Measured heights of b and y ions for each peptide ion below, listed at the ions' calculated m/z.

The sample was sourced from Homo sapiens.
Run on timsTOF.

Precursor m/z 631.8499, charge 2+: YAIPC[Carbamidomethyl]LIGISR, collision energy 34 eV
(915.508, 100%) (y8)
(432.257, 53%) (y4)
(545.341, 38%) (y5)
(235.108, 38%) (b2)
(818.455, 37%) (y7)
(1099.629, 27%) (y10)
(1028.592, 21%) (y9)
(718.359, 14%) (b6)
(658.425, 8%) (y6)
(831.443, 4%) (b7)

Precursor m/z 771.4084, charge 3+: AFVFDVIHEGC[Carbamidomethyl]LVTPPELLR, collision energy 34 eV
(924.488, 100%) (y16^2)
(724.435, 85%) (y6)
(318.181, 66%) (b3)
(362.721, 65%) (y6^2)
(413.245, 61%) (y7^2)
(1275.583, 54%) (b11)
(638.295, 51%) (b11^2)
(998.022, 51%) (y17^2)
(679.345, 51%) (b6)
(760.898, 51%) (y13^2)
(794.895, 49%) (b14^2)
(580.277, 44%) (b5)
(627.382, 43%) (y5)
(1115.552, 38%) (b10)
(924.551, 37%) (y8)
(465.250, 35%) (b4)
(825.483, 35%) (y7)
(1058.531, 32%) (b9)
(530.330, 29%) (y4)
(1254.688, 23%) (y11)
(866.974, 21%) (y15^2)
(744.371, 7%) (b13^2)

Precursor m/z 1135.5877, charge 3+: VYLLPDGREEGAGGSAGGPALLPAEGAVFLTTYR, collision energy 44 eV
(984.495, 100%) (b21^2)
(489.307, 76%) (b4)
(376.223, 56%) (b3)
(662.848, 52%) (y12^2)
(1324.690, 52%) (y12)
(1156.600, 49%) (y10)
(843.908, 47%) (b18^2)
(815.397, 46%) (b17^2)
(338.182, 41%) (y2)
(719.390, 41%) (y13^2)
(1027.557, 41%) (y9)
(859.977, 40%) (y16^2)
(916.999, 38%) (y18^2)
(800.430, 37%) (y6)
(1041.037, 34%) (b22^2)
(1437.774, 32%) (y13)
(439.230, 26%) (y3)
(927.953, 23%) (b20^2)
(701.387, 14%) (b6)
(1172.595, 13%) (b10)
(899.499, 11%) (y7)

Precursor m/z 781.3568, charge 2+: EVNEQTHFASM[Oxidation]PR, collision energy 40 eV
(724.345, 100%) (y6)
(343.161, 98%) (b3)
(861.404, 95%) (y7)
(472.204, 66%) (b4)
(962.451, 42%) (y8)
(272.172, 15%) (y2)
(1056.474, 15%) (b9)
(1090.510, 15%) (y9)

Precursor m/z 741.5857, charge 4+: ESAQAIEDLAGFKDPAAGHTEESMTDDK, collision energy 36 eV
(217.082, 100%) (b2)
(744.817, 97%) (y14^2)
(487.215, 84%) (b5)
(625.254, 75%) (y11^2)
(377.167, 74%) (y3)
(1117.997, 71%) (y21^2)
(696.287, 68%) (y6)
(802.331, 63%) (y15^2)
(189.087, 61%) (y3^2)
(968.423, 60%) (y18^2)
(478.214, 57%) (y4)
(416.178, 54%) (b4)
(1182.518, 54%) (y22^2)
(609.255, 54%) (y5)
(825.329, 53%) (y7)
(1003.942, 51%) (y19^2)
(844.368, 49%) (b8)
(1239.060, 47%) (y23^2)
(262.140, 41%) (y2)
(696.291, 41%) (y13^2)
(1055.420, 41%) (y9)
(954.372, 34%) (y8)
(1249.500, 23%) (y11)
(1488.627, 7%) (y14)

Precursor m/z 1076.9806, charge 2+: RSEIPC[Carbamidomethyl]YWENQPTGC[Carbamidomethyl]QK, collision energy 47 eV
(1335.579, 100%) (b10)
(583.320, 97%) (b5)
(932.425, 97%) (y8)
(486.267, 83%) (b4)
(1221.536, 79%) (b9)
(690.324, 75%) (y6)
(1092.493, 56%) (b8)
(906.414, 33%) (b7)

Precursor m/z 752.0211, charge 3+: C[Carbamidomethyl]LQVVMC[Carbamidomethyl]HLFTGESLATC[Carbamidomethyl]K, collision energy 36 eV
(274.122, 100%) (b2)
(600.317, 50%) (b5)
(926.941, 47%) (y16^2)
(402.181, 44%) (b3)
(1113.525, 39%) (y10)
(479.228, 36%) (y4)
(788.359, 31%) (b13^2)
(966.456, 31%) (y9)
(1226.609, 28%) (y11)
(592.312, 24%) (y5)
(865.408, 23%) (y8)
(990.971, 20%) (y17^2)

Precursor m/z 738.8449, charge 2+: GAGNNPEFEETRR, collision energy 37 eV
(837.421, 100%) (y6)
(1063.517, 73%) (y8)
(414.173, 54%) (b5)
(966.464, 29%) (y7)
(432.268, 20%) (y3)

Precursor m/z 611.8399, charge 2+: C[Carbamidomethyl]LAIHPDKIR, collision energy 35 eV
(628.378, 100%) (y5)
(345.159, 57%) (b3)
(416.298, 54%) (y3)
(807.382, 49%) (b7)
(878.521, 48%) (y7)
(595.302, 46%) (b5)
(765.437, 46%) (y6)
(949.558, 42%) (y8)
(1062.642, 41%) (y9)
(458.243, 41%) (b4)
(274.122, 30%) (b2)

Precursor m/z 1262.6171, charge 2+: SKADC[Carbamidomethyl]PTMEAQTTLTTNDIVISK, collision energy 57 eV
(559.381, 100%) (y5)
(659.282, 74%) (b6)
(1421.604, 65%) (b13)
(1204.678, 63%) (y11)
(990.547, 60%) (y9)
(1103.631, 55%) (y10)
(1020.412, 20%) (b9)